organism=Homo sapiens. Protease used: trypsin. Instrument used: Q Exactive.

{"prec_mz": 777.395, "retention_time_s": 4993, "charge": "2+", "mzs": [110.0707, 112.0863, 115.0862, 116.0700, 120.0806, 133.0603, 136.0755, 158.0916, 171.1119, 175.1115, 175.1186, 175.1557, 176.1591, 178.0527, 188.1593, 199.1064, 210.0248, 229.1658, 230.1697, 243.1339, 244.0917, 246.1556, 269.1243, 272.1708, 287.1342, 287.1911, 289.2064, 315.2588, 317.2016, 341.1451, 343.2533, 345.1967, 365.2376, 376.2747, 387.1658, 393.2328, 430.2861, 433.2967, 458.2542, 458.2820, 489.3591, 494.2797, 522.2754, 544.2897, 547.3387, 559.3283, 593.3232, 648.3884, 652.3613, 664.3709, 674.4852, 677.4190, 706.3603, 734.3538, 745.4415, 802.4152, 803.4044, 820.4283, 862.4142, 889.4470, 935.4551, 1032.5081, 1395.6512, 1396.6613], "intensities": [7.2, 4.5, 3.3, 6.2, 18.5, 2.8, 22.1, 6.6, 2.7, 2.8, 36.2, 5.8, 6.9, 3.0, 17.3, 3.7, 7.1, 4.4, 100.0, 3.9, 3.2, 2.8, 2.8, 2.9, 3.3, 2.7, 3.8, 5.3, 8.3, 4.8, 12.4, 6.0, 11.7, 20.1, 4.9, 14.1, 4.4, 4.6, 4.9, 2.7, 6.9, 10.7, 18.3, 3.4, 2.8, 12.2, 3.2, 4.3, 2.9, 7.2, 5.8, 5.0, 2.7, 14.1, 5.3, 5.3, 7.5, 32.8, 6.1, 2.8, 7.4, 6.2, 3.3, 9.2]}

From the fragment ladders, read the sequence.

Precursor neutral mass is 1552.775 Da (m/z 777.395, charge state 2+).

The y ions, taken from the C-terminus, build up from water plus a proton (19.018):
y1 175.1186: +156.1008 = R
y 820.4283: +645.3097 = an open gap
y 935.4551: +115.0268 = perhaps D
y 1032.5081: +97.0530 = P
Between the last y ion and the whole peptide (MH+): 521.27 = a mass that would fit E + Y, after taking off the terminal +229.16

Reading the b ions from the N-terminus, with a proton (1.007) as the start:
b1 393.2328: +392.2255 = Y with the terminal +229.16
b2 522.2754: +129.0426 = E
b4 734.3538: +212.0784 = a mass that would fit D + P
b5 862.4142: +128.0604 = Q

From b 862.4142, y 175.1186 and the neutral mass: 517.26 = an open gap

That gives (+229.16)-YEP[115.0268 Da]Q[517.26 Da]R; these steps do not settle the rest.

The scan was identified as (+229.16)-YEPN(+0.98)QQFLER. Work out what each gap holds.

115.0268 Da is N(+0.98), whose residues add up to 115.027.
517.26 Da is QFLE, whose residues add up to 517.254.
The whole peptide comes to 1552.772 Da, against 1552.775 measured.

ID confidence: very strong, 99%
Explained peaks:
112.0863  immonium R-NH3
120.0806  immonium F
136.0755  immonium Y
158.0916  y1-NH3
175.1186  y1
230.1697  intact tag
287.1342  y2-NH3
341.1451  PN(+0.98)Q internal
365.2376  a1
393.2328  b1
494.2797  a2
522.2754  b2
706.3603  a4
734.3538  b4
802.4152  y6-H2O
803.4044  y6-NH3
820.4283  y6
862.4142  b5
935.4551  y7
1032.5081  y8